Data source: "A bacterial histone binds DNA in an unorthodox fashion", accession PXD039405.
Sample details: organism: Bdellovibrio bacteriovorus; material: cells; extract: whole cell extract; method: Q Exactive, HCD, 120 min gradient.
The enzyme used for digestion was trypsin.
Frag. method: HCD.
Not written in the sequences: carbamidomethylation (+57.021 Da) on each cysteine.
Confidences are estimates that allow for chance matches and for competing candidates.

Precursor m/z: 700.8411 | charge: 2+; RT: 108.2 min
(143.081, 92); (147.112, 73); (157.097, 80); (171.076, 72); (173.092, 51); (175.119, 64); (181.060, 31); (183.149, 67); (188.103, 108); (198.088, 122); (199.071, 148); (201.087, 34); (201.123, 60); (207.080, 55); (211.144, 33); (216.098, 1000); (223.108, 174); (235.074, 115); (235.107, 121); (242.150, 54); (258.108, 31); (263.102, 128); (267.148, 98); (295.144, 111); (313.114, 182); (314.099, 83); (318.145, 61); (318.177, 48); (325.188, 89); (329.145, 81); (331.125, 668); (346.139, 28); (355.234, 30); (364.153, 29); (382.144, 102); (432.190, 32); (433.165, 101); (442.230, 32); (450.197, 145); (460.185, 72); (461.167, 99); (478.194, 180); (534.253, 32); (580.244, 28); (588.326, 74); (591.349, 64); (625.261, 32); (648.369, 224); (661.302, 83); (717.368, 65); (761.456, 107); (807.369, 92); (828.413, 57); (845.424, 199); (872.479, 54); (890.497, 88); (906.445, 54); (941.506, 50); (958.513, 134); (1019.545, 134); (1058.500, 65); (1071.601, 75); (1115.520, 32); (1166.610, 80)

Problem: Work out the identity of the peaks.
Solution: y1 (147.11), b2-CH4SO (171.08), a2 (207.08), b2 (235.07), b3-CH4SO (318.15), b3 (382.14), y5 (591.35), y6 (648.37), y7 (761.46), y8-H2O (872.48), y8 (890.50), y9 (1019.55), y10 (1166.61)

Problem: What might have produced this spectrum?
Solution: M[+15.9949]SFEELGPTFVK
P(correct): 99%
Lower-ranked matches: none close

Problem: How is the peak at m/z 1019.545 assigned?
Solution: m/z 1019.545 is assigned as y9, that is, the last 9 residues (EELGPTFVK), charge 1+.